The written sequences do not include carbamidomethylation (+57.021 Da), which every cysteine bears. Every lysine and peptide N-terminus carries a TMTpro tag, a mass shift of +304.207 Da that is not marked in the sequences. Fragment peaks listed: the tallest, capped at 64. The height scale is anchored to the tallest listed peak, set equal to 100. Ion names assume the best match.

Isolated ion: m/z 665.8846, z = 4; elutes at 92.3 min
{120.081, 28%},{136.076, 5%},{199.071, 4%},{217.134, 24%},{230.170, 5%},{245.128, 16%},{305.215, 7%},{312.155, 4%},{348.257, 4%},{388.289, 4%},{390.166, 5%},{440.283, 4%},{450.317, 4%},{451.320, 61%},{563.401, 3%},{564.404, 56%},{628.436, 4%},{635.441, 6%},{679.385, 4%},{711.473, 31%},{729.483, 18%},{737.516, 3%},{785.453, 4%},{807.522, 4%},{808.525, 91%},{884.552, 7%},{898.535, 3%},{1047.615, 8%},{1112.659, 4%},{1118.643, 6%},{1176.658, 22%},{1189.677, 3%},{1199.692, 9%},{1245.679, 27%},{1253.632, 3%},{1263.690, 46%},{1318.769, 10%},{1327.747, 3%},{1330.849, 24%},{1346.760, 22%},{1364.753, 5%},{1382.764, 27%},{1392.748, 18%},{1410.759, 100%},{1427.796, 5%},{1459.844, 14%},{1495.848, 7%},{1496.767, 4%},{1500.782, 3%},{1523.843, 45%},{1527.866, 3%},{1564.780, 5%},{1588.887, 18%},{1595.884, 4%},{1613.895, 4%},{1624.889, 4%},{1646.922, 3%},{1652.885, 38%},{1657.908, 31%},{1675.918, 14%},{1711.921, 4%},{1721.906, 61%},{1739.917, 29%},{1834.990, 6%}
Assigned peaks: 451.320 (y1 +K); 564.404 (y2 +L); 711.473 (y3 +F); 808.525 (y4 +P); 737.516 (b1 +K); 884.552 (b2 +M(+15.99)); 1047.615 (b3 +Y); 1176.658 (b4 +E); 1263.690 (b5 +S); 1410.759 (b6 +F); 1523.843 (b7 +I); 1652.885 (b8 +E); 1739.917 (b9 +S); 1112.659 (b4-CH4SO); 1199.692 (b5-CH4SO); 1245.679 (b5-H2O); 1346.760 (b6-CH4SO); 1392.748 (b6-H2O); 1459.844 (b7-CH4SO); 1588.887 (b8-CH4SO); 1675.918 (b9-CH4SO); 1721.906 (b9-H2O); 1834.990 (b10-H2O); 1382.764 (a6); 1495.848 (a7); 1624.889 (a8); 1711.921 (a9); 217.134 (internal-PF-CO); 245.128 (internal-PF); 120.081 (immonium F); 136.076 (immonium Y); 305.215 (tag ion)
Proposed sequence: KM(+15.99)YESFIESLPFLK - 99%
Formula: C107[13C]21H201N19[15N]6O32S | Precursor error: -0.9 ppm | Bonds covered: 13 of 13 | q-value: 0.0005 | Source protein: cAMP-dependent protein kinase type II-beta regulatory subunit (Prkar2b, P12369) | Species: Rattus norvegicus | Observed mass: 2659.509 Da

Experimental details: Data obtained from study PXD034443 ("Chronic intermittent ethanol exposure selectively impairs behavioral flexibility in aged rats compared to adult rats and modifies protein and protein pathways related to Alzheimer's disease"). Species of origin: Rattus norvegicus. Experimental condition: material: hippocampus; time: aged (70 weeks old at start); tmt mix: ethanol gavage and water gavage rats; fraction: 5. enzyme=trypsin. Mass spectrometer: Q Exactive HF.